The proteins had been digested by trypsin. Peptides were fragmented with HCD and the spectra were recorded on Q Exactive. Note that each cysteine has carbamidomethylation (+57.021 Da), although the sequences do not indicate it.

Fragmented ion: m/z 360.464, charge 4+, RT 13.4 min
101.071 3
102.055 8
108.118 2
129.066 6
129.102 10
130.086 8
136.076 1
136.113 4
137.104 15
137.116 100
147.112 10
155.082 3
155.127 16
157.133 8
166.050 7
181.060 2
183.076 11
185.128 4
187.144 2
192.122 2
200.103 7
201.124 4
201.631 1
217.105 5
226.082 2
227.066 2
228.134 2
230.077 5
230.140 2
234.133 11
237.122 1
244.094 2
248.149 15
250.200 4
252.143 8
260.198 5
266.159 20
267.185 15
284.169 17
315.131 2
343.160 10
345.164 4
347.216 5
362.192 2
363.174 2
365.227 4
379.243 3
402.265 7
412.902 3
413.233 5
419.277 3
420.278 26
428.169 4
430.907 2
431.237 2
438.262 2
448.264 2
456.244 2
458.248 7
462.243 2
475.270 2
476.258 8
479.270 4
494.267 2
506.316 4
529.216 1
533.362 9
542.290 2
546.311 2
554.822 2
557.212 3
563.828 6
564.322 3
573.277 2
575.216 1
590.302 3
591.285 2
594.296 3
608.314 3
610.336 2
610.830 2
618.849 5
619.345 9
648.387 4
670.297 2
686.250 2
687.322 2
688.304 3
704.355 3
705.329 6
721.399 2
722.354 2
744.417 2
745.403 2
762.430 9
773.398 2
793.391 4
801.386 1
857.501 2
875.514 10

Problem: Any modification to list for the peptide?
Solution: Yes. To report: a heavy SILAC label on K5, a heavy SILAC label on K10 and a heavy SILAC label on K12.

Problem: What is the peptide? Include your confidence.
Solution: IAQDK(+8)LNDIK(+8)EK(+8)
Confidence: 99%
Competing matches: none

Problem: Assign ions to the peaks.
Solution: 137.116 [y1-H2O]; 420.278 [y3]; 266.159 [y2-H2O]; 284.169 [y2]; 155.127 [y1]; 267.185 [y4 2+]; 343.160 [int(LND)]; 875.514 [y7]; 533.362 [y4]; 762.430 [y6]; 619.345 [y10-NH3 2+]; 157.133 [a2]; 102.055 [Imm-E]; 402.265 [y3-H2O]; 563.828 [y9 2+]; 618.849 [y10-H2O 2+]; 648.387 [y5]; 185.128 [b2]; 506.316 [y8 2+]; 479.270 [int(DK(+8)LN)]; 365.227 [int(DK(+8)L)]; 101.071 [Imm-Q]; 564.322 [b5]; 379.243 [int(IK(+8)E)]; 546.311 [b5-H2O]; 315.131 [int(AQD)]; 745.403 [y6-NH3]; 554.822 [y9-H2O 2+]; 744.417 [y6-H2O]; 456.244 [int(LNDI)]; 494.267 [int(DIK(+8)E)]; 438.262 [y7 2+]; 857.501 [y7-H2O]

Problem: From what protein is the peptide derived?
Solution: DNA repair protein RAD50 (RAD50, Q92878), residues 939 to 950.

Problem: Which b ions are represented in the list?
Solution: b2 and b5.

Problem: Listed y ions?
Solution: y1, y2, y3, y4, y5, y6, y7, y8 and y9.